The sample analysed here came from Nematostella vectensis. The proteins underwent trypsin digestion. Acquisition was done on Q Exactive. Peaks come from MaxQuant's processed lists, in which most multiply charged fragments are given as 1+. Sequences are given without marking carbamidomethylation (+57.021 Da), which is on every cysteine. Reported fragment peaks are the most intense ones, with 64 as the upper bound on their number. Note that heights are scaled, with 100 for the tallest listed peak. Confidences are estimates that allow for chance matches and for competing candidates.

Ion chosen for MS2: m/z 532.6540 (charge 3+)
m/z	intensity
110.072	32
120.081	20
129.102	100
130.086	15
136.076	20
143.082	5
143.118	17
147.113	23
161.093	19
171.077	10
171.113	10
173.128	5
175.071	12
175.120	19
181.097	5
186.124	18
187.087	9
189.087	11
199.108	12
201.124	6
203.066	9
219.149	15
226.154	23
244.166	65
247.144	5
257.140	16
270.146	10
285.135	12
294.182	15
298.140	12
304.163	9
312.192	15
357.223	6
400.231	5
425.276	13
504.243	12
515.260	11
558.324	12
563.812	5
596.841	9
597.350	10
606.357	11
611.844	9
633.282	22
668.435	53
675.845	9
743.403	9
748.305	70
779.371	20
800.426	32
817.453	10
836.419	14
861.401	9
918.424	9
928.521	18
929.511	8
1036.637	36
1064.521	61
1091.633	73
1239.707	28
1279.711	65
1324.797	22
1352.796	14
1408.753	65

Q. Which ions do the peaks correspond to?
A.
m/z 147.113: y1 +K
m/z 244.166: y2 +P
m/z 668.435: y6
m/z 201.124: b2 +LS
m/z 357.223: b3 +R
m/z 743.403: b7
m/z 800.426: b8 +G
m/z 928.521: b9 +K
m/z 563.812: b11++ +PT
m/z 1239.707: b12 +I
m/z 1352.796: b13 +I
m/z 129.102: y1-H2O
m/z 130.086: y1-NH3
m/z 226.154: y2-H2O
m/z 611.844: b12-NH3++
m/z 173.128: a2
m/z 1324.797: a13
m/z 294.182: int. PTI-H2O
m/z 312.192: int. PTI
m/z 425.276: int. PTII

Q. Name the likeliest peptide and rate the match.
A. LSRPTSTGKPTIIPK
Certainty: 99%

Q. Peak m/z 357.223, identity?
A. m/z 357.223, ion b3, the first 3 residues (LSR), charge 1+.

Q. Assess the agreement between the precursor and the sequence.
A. We calculate m/z 532.6542, so the error is -0.3 ppm.